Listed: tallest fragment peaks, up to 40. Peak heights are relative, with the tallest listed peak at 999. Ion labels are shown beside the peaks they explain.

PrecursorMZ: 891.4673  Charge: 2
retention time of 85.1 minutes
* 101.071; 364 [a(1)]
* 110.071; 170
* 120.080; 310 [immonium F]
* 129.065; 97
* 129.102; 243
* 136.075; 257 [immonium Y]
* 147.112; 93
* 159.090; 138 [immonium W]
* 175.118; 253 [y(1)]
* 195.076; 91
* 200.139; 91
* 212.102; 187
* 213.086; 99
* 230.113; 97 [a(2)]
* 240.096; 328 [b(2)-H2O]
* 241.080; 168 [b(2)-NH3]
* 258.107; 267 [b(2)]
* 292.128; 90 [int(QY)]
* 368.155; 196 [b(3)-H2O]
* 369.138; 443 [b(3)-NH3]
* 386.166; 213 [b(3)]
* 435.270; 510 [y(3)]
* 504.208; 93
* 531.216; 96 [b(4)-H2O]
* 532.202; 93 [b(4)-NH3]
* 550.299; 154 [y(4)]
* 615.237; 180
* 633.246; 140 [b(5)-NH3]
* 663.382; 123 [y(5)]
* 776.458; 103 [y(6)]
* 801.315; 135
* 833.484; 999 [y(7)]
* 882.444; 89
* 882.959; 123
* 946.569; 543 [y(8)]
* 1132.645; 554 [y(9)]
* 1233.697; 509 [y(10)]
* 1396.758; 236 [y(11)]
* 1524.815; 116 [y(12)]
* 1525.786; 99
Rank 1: QEQYTWIGLIDFLR
Confidence: confident
Alternative assignments: none in contention
Modifications: none
Calculated monoisotopic mass: 1780.9148 Da
Error: +2.9 ppm
Explained intensity: 80%
Organism: Drosophila melanogaster

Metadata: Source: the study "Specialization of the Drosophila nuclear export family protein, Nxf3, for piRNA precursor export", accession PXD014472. Sample: Drosophila melanogaster. enzyme=trypsin. Acquisition: HCD on Q Exactive HF.